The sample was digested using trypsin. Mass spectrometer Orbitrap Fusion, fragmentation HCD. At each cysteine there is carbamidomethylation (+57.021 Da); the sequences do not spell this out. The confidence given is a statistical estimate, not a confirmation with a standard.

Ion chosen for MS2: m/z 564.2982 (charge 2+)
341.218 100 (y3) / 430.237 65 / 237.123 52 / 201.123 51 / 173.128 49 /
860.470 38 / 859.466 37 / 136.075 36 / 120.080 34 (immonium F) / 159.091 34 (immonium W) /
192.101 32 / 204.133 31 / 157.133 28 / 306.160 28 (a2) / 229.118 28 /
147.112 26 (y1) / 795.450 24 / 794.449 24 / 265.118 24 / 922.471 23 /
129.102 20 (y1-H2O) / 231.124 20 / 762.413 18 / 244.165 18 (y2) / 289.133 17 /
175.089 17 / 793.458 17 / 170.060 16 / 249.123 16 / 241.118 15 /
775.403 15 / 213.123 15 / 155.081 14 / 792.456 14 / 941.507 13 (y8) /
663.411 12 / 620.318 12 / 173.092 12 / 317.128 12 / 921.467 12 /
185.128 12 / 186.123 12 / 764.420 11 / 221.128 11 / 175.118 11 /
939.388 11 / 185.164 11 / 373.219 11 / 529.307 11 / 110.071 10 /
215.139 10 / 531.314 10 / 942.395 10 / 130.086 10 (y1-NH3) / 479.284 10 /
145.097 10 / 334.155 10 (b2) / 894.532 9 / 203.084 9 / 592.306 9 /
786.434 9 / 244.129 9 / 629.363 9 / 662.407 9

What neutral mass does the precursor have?
Evaluating 2 × (m/z − 1.00728) gives 1126.582 Da.

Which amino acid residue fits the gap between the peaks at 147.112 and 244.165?
The separation is 97.053, consistent with proline (P) at residue mass 97.053.

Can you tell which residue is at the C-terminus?
The residue is lysine (K).

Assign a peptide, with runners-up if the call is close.
WFEQPVPPK
Confidence: 0.99

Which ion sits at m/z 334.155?
m/z 334.155 is labelled b2, which refers to the first 2 residues (WF), charge 1+.